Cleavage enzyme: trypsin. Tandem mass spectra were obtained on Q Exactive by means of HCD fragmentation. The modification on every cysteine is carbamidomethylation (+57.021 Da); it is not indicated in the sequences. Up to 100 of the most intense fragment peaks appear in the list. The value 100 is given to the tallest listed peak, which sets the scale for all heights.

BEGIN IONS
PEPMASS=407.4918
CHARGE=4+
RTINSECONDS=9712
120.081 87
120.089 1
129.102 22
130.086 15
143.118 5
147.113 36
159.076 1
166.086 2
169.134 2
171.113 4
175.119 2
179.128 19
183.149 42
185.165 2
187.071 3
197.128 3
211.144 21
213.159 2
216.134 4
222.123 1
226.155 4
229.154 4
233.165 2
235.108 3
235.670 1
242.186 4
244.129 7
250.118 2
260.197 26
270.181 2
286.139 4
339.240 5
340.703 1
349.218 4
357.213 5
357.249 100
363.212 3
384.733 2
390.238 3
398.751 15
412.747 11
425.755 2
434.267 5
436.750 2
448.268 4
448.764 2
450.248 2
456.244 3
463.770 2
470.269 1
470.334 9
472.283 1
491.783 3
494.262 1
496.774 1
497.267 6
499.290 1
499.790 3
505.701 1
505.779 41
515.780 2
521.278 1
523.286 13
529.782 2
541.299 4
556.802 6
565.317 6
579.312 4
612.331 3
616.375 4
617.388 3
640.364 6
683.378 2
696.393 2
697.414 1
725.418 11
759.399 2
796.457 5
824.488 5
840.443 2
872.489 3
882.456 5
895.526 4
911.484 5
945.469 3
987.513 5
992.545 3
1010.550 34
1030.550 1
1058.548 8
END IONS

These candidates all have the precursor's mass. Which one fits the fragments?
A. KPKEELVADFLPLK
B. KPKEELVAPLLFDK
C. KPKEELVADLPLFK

Chosen: A (KPKEELVADFLPLK). b and y ions with a match: 17 for A, 9 for B and 11 for C.

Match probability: 99%
Fragment ions: 147.11 y1; 260.20 y2; 357.25 y3; 179.13 y3++; 470.33 y4; 235.67 y4++; 226.16 b2; 612.33 b5; 725.42 b6; 363.21 b6++; 824.49 b7; 412.75 b7++; 895.53 b8; 448.27 b8++; 1010.55 b9; 505.78 b9++; 579.31 b10++; 129.10 y1-H2O; 130.09 y1-NH3; 242.19 y2-H2O; 339.24 y3-H2O; 992.55 b9-H2O; 496.77 b9-H2O++; 497.27 b9-NH3++; 143.12 VA-CO internal; 159.08 AD-CO internal; 171.11 VA internal; 183.15 LP-CO internal; 185.17 LV-CO internal; 187.07 AD internal; 211.14 LP internal; 213.16 LV internal; 286.14 VAD internal; 696.39 PKEELV internal; 120.08 immonium F